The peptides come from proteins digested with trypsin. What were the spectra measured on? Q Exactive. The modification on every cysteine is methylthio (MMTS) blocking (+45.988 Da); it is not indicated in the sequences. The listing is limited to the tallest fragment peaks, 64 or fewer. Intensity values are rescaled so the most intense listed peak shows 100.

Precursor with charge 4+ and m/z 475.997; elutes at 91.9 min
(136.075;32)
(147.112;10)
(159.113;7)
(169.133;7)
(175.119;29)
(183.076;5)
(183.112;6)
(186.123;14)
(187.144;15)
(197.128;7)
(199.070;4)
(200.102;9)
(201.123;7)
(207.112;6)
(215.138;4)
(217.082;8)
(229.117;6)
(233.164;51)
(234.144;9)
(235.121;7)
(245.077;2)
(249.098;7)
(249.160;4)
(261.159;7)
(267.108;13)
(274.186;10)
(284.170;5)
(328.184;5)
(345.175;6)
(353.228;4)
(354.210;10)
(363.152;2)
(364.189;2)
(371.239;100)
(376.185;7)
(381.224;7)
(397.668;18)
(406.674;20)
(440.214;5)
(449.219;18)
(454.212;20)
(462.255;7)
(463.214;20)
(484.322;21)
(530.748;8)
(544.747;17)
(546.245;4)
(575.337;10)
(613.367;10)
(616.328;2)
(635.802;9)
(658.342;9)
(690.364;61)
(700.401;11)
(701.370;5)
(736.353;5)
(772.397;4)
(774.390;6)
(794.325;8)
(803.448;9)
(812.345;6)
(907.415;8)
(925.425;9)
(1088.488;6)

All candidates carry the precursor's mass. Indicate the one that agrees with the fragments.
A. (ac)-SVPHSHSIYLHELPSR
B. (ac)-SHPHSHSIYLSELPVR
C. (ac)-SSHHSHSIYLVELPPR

Option B.

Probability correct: 99%
Peak assignments: 175.12 y1, 274.19 y2, 371.24 y3, 186.12 y3^2+, 484.32 y4, 613.37 y5, 700.40 y6, 267.11 b2, 812.35 b7, 406.67 b7^2+, 925.43 b8, 463.21 b8^2+, 1088.49 b9, 544.75 b9^2+, 353.23 y3-H2O, 354.21 y3-NH3, 249.10 b2-H2O, 794.33 b7-H2O, 397.67 b7-H2O^2+, 907.42 b8-H2O, 454.21 b8-H2O^2+, 635.80 b11-H2O^2+, 169.13 int. PV-CO, 183.11 int. SI-H2O, 197.13 int. PV, 199.07 int. SE-H2O, 201.12 int. SI, 217.08 int. SE, 136.08 imm. Y